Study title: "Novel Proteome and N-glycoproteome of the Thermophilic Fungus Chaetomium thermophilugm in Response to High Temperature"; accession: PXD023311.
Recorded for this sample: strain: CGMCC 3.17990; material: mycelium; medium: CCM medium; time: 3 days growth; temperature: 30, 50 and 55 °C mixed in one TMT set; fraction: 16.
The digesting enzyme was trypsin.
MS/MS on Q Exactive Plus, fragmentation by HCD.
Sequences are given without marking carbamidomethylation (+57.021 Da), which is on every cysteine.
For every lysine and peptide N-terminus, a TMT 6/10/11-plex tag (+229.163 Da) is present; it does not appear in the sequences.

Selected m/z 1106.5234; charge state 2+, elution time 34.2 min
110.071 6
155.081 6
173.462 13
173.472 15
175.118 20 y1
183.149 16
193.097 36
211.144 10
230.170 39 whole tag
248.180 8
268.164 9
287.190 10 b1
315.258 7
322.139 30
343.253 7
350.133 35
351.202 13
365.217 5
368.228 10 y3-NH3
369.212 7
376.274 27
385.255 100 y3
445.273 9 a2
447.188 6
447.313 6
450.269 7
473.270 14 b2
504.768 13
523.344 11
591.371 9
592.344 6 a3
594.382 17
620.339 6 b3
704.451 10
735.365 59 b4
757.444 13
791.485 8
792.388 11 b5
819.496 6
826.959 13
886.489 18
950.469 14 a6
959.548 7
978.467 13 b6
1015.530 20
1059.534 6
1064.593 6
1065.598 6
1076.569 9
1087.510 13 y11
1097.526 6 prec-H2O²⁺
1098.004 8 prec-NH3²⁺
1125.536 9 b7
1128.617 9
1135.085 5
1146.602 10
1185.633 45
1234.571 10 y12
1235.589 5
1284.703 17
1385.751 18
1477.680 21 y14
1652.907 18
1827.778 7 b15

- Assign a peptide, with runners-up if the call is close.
  GWFDGWFGGSNANSDPLR (0.99)
Apparently also in the isolation window: ITFLSWSPDDAGIMAK, 2+, precursor 1105.60. Ions: y1 376.27, y2 447.31, b3 591.37, b4 704.45, b5 791.49, y6 819.50, b7 1064.59, y9 1146.60